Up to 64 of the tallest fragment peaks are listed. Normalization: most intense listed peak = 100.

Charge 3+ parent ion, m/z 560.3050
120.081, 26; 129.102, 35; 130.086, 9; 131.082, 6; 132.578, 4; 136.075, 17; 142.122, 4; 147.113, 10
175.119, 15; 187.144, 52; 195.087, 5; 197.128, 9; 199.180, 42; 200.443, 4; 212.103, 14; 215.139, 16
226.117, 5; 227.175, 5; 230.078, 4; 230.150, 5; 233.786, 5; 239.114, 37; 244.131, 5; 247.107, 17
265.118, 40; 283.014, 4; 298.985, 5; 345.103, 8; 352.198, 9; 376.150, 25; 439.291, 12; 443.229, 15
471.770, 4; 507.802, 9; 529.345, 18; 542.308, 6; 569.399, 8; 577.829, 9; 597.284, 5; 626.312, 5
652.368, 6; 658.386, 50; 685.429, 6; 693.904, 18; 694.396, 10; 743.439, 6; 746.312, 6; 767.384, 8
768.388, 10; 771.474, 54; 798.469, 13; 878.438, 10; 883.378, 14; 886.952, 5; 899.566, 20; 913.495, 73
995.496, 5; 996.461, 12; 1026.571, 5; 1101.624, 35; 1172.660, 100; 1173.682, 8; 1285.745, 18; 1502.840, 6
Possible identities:
  EYTLASDKLEQLLR [very strong]
Formula: C74H123N19O25
Calculated mass: 1677.8938 Da
Explained intensity: 55%
Cleavages seen: 10 of 13
Protein's organism: Flavobacterium johnsoniae
Measured neutral mass: 1677.893 Da
Explained peaks:
| m/z | ion |
|---|---|
| 1172.660 | y10 |
| 771.474 | y6 |
| 187.144 | internal TL-CO |
| 658.386 | y5 |
| 199.180 | internal LL-CO |
| 265.118 | a2 |
| 1101.624 | y9 |
| 376.150 | b3-H2O |
| 899.566 | y7 |
| 1285.745 | y11 |
| 529.345 | y4 |
| 693.904 | y12²⁺ |
| 136.075 | imm(Y) |
| 215.139 | internal TL |
| 175.119 | y1 |
| 197.128 | internal TL-H2O |
| 577.829 | y10-H2O²⁺ |
| 507.802 | y8²⁺ |
| 542.308 | y9-H2O²⁺ |
| 244.131 | internal DK |
| 227.175 | internal LL |

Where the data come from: Organism of origin: Flavobacterium johnsoniae. For digestion, trypsin was used. Measurements were performed with Q Exactive Plus as the instrument. Processing: isotope clusters collapsed and converted to charge 1; other peaks left as measured.